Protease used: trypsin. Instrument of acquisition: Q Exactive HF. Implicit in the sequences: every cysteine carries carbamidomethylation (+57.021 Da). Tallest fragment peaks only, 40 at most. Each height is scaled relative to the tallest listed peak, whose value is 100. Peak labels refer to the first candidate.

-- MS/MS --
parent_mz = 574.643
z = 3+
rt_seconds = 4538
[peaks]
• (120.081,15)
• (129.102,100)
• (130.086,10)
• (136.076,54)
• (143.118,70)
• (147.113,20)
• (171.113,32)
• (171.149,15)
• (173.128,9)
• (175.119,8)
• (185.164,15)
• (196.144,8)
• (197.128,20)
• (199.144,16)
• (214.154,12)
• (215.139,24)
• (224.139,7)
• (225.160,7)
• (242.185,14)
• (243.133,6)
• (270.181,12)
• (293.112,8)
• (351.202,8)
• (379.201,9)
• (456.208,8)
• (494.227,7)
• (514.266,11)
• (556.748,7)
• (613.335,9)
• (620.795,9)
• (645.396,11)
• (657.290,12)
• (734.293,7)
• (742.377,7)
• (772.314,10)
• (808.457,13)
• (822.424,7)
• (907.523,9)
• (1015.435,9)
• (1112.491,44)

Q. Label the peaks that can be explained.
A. [(147.113, "y_1"), (379.201, "y_3"), (494.227, "y_4"), (657.290, "y_5"), (772.314, "y_6"), (1015.435, "y_9"), (1112.491, "y_10"), (556.748, "y_10++"), (620.795, "y_11++"), (171.113, "b_2"), (270.181, "b_3"), (129.102, "y_1-H2O"), (130.086, "y_1-NH3"), (143.118, "a_2"), (242.185, "a_3"), (171.149, "int(VV-CO)"), (199.144, "int(VV)"), (456.208, "int(PSGVD)"), (136.076, "immonium Y")]

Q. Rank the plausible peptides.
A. GLVVIKPSGVDYDTMK
Reliability: 0.99

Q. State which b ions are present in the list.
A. b2 and b3.